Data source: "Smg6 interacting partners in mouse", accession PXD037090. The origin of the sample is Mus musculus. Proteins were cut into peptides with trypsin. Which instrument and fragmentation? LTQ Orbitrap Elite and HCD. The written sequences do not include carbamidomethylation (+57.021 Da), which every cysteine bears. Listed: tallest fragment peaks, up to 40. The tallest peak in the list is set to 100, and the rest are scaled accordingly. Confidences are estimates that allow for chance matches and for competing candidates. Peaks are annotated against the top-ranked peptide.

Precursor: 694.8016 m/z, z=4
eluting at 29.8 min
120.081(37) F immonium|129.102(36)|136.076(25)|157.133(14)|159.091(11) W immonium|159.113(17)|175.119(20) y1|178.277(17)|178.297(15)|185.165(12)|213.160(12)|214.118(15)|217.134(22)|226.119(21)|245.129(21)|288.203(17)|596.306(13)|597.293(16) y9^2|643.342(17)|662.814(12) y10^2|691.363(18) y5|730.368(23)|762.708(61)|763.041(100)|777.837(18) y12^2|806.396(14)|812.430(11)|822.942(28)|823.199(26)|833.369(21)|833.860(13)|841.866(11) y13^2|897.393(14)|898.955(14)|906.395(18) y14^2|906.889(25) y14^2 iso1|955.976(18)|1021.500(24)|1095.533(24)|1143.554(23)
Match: WASFMDAGVEQDDMEEMLHELHR
Est. probability: 90%
Other contenders: -
Modified residues: none | Elemental formula: C118H174N32O40S3 | Matched intensity: 21% | Species: Mus musculus | Precursor neutral mass: 2775.177 Da | Stretches of unproven order: W1-V9, E15-L18, H19-H22